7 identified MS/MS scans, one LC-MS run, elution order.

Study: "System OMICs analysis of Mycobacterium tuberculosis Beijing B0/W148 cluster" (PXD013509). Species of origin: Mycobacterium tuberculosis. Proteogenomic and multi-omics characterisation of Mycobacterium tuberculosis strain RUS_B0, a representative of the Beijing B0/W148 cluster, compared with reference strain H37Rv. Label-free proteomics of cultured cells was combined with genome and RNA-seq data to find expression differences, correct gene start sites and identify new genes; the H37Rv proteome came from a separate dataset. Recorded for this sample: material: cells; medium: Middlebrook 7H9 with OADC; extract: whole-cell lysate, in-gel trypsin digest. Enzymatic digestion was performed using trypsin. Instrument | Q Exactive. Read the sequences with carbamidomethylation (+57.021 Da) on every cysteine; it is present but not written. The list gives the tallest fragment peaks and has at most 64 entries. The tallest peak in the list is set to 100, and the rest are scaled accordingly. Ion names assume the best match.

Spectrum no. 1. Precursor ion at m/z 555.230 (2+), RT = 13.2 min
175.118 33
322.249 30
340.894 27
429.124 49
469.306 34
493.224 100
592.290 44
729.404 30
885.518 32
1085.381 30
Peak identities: 175.118 -> y(1) +R, 493.224 -> y(4) +SAC, 592.290 -> y(5) +V, 429.124 -> b(4)-H2O
Sequences that fit:
1. ESDDAVSACR | probable
PTMs: only the fixed ones
Measured neutral mass: 1108.445 Da

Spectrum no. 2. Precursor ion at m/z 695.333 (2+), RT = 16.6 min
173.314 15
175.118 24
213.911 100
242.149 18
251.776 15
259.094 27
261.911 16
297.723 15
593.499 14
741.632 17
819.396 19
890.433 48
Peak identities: 175.118 -> y(1) +R, 819.396 -> y(7), 890.433 -> y(8) +A, 259.094 -> b(2) +EE
Sequences that fit:
1. EELQAQQTAESR | probable
PTMs: none
Species: Mycobacterium tuberculosis
Measured neutral mass: 1388.651 Da

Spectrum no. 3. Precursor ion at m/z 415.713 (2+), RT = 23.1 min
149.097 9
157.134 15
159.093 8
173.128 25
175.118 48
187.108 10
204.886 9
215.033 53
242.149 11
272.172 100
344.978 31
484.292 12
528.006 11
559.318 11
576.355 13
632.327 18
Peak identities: 175.118 -> y(1) +R, 272.172 -> y(2) +P, 242.149 -> b(3) +GAL
Sequences that fit:
1. GALAMDPR | probable
PTMs: none
Species: Mycobacterium tuberculosis
Measured neutral mass: 829.411 Da

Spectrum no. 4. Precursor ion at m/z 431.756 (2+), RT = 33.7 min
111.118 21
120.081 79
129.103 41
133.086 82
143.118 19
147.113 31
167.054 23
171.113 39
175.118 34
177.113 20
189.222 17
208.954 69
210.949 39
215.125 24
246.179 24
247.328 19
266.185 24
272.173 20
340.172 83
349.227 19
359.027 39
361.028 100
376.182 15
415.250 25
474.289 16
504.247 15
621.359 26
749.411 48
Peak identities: 147.113 -> y(1) +K, 246.179 -> y(2) +V, 474.289 -> y(4) +VE, 621.359 -> y(5) +F, 749.411 -> y(7) +GA, 171.113 -> b(2) +LG, 129.103 -> y(1)-H2O, 143.118 -> a(2), 376.182 -> internal FVE, 120.081 -> F immonium
Sequences that fit:
1. LGAFVEVK | confident
PTMs: none
Species: Mycobacterium tuberculosis
Measured neutral mass: 861.497 Da

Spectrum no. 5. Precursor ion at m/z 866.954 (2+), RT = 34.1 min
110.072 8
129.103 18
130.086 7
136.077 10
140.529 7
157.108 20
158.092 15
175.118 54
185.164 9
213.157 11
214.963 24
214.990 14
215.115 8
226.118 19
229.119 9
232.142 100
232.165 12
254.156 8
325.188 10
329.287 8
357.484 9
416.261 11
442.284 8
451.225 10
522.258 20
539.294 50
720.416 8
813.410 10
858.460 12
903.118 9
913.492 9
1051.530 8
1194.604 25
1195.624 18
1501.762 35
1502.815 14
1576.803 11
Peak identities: 175.118 -> y(1) +R, 232.142 -> y(2) +G, 1194.604 -> y(12), 1576.803 -> y(16), 539.294 -> b(5), 1501.762 -> b(15), 157.108 -> y(1)-H2O, 158.092 -> y(1)-NH3, 215.115 -> y(2)-NH3, 522.258 -> b(5)-NH3, 229.119 -> internal ID, 136.077 -> Y immonium
Sequences that fit:
1. RPLGDGVVTGYGTIDGR | probable
PTMs: none
Species: Mycobacterium tuberculosis
Measured neutral mass: 1731.893 Da

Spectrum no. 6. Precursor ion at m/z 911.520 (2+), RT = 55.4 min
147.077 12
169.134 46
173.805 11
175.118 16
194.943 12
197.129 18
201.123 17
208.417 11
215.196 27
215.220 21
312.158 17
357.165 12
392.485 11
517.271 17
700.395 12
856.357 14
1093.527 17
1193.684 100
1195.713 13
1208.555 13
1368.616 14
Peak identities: 175.118 -> y(1) +R, 700.395 -> y(6), 1193.684 -> y(11), 201.123 -> b(2) +TV
Sequences that fit:
1. TVLESVPPVTVPSEIVR | probable
PTMs: none
Species: Mycobacterium tuberculosis
Measured neutral mass: 1821.025 Da

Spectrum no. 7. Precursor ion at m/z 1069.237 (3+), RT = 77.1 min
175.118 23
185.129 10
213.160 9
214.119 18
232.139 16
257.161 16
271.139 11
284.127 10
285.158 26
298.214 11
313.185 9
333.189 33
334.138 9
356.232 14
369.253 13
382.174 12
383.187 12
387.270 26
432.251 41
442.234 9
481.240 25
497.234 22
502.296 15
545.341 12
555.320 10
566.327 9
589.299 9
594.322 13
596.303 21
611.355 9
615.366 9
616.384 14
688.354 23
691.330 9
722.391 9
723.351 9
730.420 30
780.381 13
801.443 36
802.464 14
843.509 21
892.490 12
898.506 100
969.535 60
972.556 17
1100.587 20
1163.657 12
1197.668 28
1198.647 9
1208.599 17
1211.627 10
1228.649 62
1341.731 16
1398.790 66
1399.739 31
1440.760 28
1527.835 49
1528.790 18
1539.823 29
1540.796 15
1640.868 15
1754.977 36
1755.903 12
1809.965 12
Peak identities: 175.118 -> y(1) +R, 387.270 -> y(3) +LV, 502.296 -> y(4) +D, 969.535 -> y(8), 1197.668 -> y(10) +EV, 1440.760 -> y(12) +NE, 1539.823 -> y(13) +V, 1809.965 -> y(17), 185.129 -> b(2) +LA, 298.214 -> b(3) +L, 369.253 -> b(4) +A, 555.320 -> b(6) +GE, 801.443 -> b(8) +FV, 898.506 -> b(9) +P, 257.161 -> y(2)-NH3, 214.119 -> internal VGG, 271.139 -> internal NVG, 284.127 -> internal PDA, 285.158 -> internal AVN, 442.234 -> internal VVNE, 497.234 -> internal PDAVN, 596.303 -> internal PDAVNV
Sequences that fit:
1. LALAGEFVPDAVNVGGGVVNEEVAPWLDLVR | probable
PTMs: none
Species: Mycobacterium tuberculosis
Measured neutral mass: 3204.689 Da